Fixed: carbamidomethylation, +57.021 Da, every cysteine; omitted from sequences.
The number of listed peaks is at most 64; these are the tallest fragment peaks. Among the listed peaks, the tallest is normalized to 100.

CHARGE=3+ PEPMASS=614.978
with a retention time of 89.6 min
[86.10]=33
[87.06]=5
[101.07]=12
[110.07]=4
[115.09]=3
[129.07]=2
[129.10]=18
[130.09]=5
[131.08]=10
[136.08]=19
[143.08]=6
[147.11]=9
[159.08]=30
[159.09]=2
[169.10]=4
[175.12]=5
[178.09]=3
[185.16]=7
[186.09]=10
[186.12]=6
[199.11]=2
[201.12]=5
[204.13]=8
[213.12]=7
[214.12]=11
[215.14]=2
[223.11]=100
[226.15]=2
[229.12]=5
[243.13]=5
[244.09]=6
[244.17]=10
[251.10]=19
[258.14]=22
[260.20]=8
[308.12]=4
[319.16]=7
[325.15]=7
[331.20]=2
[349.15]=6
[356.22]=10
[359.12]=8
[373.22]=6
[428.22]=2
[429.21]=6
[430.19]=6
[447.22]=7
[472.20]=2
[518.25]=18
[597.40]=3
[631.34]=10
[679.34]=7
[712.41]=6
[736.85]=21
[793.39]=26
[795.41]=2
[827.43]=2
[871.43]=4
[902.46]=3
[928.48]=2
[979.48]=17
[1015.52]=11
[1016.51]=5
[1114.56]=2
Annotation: y1 +K (147.11), y2 +P (244.17), y3 +S (331.20), y6 +RPQ (712.41), y7 +D (827.43), y8 +T (928.48), y9 +S (1015.52), y12(2+) +DQV (679.34), y13(2+) +D (736.85), y14(2+) +I (793.39), y16(2+) +GV (871.43), b2 +TG (159.08), b3 +V (258.14), y1-18 (129.10), y1-17 (130.09), y2-18 (226.15), a2 (131.08), int DDQ (359.12), int DQVS (430.19), int IDDQ (472.20), immonium L/I (86.10), immonium Q (101.07)
Candidates:
1) TGVIDDQVSTDRPQSPK, very strong, 99%
Molecular formula: C76H127N23O30
Calculated monoisotopic mass: 1841.9119 Da
Explained intensity: 41%
Bonds covered: 12 of 16
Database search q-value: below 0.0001
Source protein: FH2 domain-containing protein (TRIADDRAFT_60005, B3S718)
Measured neutral mass: 1841.912 Da
Order taken from the database: D6-V8, R12-Q14
Probably co-isolated: SYGQYLAQDGK (2+, m/z 615.29): y2 (204.13), b2 (251.10), b3 (308.12), y3 (319.16), y4 (447.22), y5 (518.25), y6 (631.34), y9 (979.48)

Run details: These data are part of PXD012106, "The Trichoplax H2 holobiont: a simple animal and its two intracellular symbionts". Source organism: Trichoplax sp. H2. Experimental condition: material: whole animals. Protease for the digest: trypsin. Data were collected with HCD fragmentation on Q Exactive.